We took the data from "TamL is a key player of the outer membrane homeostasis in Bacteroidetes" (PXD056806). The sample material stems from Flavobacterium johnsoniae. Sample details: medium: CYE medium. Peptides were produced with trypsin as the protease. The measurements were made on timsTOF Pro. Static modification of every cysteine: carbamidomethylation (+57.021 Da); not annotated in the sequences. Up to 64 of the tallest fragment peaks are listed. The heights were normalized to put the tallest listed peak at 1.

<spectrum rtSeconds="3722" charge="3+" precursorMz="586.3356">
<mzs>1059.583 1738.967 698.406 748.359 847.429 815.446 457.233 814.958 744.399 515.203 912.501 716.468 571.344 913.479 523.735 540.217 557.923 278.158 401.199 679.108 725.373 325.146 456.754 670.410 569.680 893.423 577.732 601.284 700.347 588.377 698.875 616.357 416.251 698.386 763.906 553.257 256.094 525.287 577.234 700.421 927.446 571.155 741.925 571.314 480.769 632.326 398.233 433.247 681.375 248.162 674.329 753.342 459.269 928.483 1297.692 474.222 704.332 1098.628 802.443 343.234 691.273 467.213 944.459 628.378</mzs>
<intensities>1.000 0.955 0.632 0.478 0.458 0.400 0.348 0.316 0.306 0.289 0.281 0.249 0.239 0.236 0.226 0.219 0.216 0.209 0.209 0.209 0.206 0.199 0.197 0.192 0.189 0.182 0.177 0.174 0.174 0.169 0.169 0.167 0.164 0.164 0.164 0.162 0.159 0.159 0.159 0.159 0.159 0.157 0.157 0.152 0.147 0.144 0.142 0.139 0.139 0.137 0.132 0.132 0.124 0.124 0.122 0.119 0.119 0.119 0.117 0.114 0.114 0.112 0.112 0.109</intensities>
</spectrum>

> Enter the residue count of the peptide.
15 residues in total.

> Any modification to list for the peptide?
No modification to report.

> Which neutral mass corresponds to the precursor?
Mass (neutral) 1755.985 Da, computed as (m/z − 1.00728) × 3.

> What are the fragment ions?
y2 +TK 248.16, y5 +QVL 588.38, y6 +K 716.47, y7^2 +D 416.25, y9 +PM 1059.58, y14^2 814.96, b6 698.41, b7^2 +P 398.23, b11 1297.69, b12^2 +V 698.88, y3-H2O 343.23, y5-NH3 571.34, b6-NH3 681.38, LDLD internal 457.23

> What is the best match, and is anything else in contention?
- KLDLDIPMDKQVLTK (confidence 99%)
Probable co-eluting peptide: HIGPDLDVPAGDIGVGAR (3+), giving y5 459.27, y8 744.40, b7 748.36, b8 847.43